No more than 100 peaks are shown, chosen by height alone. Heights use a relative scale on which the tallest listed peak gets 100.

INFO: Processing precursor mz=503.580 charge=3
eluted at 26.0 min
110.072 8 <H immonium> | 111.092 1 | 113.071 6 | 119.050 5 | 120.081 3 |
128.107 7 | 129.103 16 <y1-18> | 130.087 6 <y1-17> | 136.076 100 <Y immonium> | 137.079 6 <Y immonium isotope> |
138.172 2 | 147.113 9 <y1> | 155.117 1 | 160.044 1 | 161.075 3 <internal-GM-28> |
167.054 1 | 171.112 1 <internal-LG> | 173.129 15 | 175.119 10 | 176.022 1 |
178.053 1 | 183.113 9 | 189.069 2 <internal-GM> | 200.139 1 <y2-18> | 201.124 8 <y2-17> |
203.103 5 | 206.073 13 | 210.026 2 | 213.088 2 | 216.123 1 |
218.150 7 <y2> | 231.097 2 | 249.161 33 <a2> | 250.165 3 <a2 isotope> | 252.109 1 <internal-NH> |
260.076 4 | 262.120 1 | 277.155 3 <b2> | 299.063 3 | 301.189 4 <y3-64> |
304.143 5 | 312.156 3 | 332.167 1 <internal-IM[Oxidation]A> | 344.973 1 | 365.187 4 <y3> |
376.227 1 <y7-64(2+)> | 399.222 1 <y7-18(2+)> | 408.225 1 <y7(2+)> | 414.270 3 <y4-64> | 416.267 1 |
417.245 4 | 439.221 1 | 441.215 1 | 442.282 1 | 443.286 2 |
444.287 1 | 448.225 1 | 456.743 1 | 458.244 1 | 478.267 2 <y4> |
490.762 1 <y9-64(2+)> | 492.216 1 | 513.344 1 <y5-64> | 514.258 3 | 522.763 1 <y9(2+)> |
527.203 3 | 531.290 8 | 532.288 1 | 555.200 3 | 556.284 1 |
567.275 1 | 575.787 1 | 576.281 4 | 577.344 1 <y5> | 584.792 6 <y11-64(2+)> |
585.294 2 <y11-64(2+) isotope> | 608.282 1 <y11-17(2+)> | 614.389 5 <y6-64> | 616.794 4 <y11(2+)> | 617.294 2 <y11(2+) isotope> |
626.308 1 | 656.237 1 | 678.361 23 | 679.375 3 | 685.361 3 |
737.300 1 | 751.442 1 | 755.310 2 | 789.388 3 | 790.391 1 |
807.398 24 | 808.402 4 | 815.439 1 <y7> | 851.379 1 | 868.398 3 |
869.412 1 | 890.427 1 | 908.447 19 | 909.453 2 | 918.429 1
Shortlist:
* YLGMDNHTVIM[Oxidation]AK, very high, 99%
Explained intensity: 51% | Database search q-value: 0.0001 | Precursor neutral mass: 1507.718 Da | Residues whose order the peaks leave open: Y1-L2, G3-M4, D5-N6, H7-T8
Probable second peptide in the scan: VTEFNIER (2+), giving y1 175.119, y3 417.245, y4 531.290, y5 678.361, y6 807.398, y7 908.447

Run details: Organism of origin: Pyrococcus furiosus. The peptides result from digestion with trypsin. Mass spectrometer used: Q Exactive HF.